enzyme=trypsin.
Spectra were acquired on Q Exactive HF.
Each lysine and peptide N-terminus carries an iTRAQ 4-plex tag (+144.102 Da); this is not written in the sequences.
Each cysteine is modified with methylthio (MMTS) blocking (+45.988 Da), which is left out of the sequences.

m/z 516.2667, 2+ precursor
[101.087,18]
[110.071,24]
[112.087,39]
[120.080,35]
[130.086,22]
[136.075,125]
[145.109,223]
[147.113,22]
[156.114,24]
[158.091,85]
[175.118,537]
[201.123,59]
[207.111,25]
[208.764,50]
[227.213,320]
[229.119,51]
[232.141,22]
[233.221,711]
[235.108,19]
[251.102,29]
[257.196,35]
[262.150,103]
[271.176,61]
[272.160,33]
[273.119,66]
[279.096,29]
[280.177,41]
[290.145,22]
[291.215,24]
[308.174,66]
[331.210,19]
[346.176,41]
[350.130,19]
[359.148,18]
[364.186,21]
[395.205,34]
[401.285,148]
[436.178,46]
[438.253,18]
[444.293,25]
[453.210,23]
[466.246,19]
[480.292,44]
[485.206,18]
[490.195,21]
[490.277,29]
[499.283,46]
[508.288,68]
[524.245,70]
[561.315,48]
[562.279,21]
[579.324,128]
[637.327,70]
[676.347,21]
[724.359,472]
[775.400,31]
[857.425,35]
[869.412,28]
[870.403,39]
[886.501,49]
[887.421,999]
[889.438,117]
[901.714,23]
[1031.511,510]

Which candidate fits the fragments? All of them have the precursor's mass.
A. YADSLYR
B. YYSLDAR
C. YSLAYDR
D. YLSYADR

C, namely YSLAYDR. Per candidate, the matched b and y ions number 4 for A, 4 for B, 11 for C and 7 for D.

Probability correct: 0.99
Assigned peaks: y1 +R = 175.12, y2 +D = 290.15, y3 +Y = 453.21, y4 +A = 524.25, y5 +L = 637.33, y6 +S = 724.36, b1 +Y = 308.17, b2 +S = 395.21, b3 +L = 508.29, b4 +A = 579.32, b6 +YD = 857.43, y1-NH3 = 158.09, y2-NH3 = 273.12, y3-NH3 = 436.18, b3-H2O = 490.28, b4-H2O = 561.32, a1 = 280.18, a3 = 480.29, int(SLA) = 272.16, R-NH3 immonium = 112.09, Y immonium = 136.08, whole tag = 145.11